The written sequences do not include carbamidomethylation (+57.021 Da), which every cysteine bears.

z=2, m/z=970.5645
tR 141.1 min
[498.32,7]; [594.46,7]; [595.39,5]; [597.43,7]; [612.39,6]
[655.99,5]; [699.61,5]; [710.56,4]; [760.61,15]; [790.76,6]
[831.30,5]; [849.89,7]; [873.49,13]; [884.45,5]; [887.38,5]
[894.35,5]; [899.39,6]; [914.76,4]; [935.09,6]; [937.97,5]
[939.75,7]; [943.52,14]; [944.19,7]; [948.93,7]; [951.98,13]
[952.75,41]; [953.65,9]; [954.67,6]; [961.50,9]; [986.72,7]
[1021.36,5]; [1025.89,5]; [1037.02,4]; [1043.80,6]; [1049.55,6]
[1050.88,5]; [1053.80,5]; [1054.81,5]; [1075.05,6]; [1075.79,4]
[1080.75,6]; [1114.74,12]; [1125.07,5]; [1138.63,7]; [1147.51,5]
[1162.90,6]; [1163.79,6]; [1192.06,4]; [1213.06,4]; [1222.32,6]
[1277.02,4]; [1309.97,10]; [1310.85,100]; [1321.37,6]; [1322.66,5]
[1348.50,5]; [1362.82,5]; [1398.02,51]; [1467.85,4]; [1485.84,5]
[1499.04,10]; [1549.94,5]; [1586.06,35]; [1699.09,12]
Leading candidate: QIISTSPVQIIYVLTEK(+8) (0.99)
Mods: a heavy SILAC label on K17
Intensity explained: 49%
Bonds covered: 11 of 16
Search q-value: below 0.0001
Protein match: HTH hxlR-type domain-containing protein (NWMN_2027, A0A0H3K9R2)
Protein's organism: Staphylococcus aureus
Order taken from the database: Q1-I2, P7-V8, L14-K17
Identified fragments: y4 498.32, y5 597.43, b6-H2O 612.39, y11++ 655.99, b7-NH3 710.56, y6 760.61, y7 873.49, precursor-H2O++ 961.50, y8 986.72, y9 1114.74, b11-H2O 1162.90, y11 1310.85, y12 1398.02, y13 1499.04, y14 1586.06, y15 1699.09

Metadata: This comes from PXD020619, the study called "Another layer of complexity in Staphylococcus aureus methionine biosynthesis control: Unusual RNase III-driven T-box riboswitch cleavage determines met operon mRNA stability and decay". Species of origin: Staphylococcus aureus subsp. aureus str. Newman. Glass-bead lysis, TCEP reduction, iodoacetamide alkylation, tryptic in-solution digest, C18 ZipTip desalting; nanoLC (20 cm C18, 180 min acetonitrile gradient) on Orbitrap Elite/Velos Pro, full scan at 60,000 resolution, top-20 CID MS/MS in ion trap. enzyme=trypsin. Fragmentation by CID. MS2 resolution: low (0.5 m/z tolerance).